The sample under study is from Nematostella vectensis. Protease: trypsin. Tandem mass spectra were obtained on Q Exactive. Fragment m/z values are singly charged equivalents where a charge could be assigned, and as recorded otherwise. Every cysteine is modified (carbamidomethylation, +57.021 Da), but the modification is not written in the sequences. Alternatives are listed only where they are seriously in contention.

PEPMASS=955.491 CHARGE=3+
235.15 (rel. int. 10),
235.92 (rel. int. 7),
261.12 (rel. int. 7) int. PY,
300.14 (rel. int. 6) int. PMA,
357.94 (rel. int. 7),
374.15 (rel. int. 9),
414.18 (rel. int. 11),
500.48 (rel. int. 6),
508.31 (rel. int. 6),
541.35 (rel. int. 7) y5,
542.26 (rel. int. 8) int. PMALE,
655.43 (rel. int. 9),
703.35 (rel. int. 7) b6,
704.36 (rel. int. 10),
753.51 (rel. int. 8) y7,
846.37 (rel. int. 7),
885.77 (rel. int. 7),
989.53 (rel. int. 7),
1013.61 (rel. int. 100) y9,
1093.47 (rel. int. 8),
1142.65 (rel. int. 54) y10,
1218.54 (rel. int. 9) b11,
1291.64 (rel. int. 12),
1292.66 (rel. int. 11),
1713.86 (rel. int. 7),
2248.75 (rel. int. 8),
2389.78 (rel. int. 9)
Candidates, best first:
* QSLTWSDTPMALEYVEPYVIGVLPR (confidence 0.90)
Chemical formula: C132H202N30O39S
Theoretical neutral mass: 2863.4466 Da
Explained intensity: 58%
Bonds covered: 6 of 24
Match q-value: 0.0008